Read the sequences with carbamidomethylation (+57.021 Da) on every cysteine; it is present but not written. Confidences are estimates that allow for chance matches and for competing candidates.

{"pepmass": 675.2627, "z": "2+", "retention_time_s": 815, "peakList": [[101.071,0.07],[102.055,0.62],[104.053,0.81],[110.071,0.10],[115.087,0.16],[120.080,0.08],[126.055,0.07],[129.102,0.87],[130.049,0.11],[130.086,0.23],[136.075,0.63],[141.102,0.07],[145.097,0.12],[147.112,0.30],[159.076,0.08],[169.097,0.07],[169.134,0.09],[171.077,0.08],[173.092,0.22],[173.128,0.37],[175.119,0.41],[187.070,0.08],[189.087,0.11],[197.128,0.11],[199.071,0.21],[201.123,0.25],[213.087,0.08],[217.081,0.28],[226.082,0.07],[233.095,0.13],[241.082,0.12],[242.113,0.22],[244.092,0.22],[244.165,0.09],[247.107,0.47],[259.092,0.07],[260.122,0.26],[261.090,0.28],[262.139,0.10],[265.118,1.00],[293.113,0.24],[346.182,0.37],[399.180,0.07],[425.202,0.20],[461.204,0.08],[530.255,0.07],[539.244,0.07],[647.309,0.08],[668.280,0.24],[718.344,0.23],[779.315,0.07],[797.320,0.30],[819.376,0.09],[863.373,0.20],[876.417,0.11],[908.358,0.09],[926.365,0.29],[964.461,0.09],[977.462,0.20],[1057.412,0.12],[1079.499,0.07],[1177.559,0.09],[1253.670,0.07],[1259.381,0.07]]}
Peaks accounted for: [(147.112, "y1 +K"), (262.139, "y2 +D"), (425.202, "y3 +Y"), (539.244, "y4 +N"), (668.280, "y5 +E"), (797.320, "y6 +E"), (926.365, "y7 +E"), (1057.412, "y8 +M"), (293.113, "b2 +Q(+0.98)Y"), (129.102, "y1-H2O"), (130.086, "y1-NH3"), (779.315, "y6-H2O"), (908.358, "y7-H2O"), (102.055, "a1"), (265.118, "a2"), (226.082, "int. EN-H2O"), (233.095, "int. ME-CO"), (241.082, "int. EE-H2O"), (244.092, "int. EN"), (259.092, "int. EE"), (261.090, "int. ME"), (104.053, "imm. M"), (136.075, "imm. Y")]
First choice: Q(+0.98)YMEEENYDK (0.99)
Modified residues: deamidation on Q1 | Elemental formula: C57H80N12O24S | Precursor error: -1.5 ppm | Source protein: Mitochondrial import receptor subunit TOM70 (TOMM70, O94826) | Position in protein: 303-312

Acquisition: This sample is of Homo sapiens origin. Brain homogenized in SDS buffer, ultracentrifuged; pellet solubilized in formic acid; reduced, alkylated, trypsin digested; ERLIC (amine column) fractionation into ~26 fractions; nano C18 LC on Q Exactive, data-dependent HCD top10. Sample details: run type: fraction series; material: post-mortem brain tissue; clinical group: dementia; fraction: ERLIC fraction 18. The digest was prepared with trypsin. Fragmented using HCD.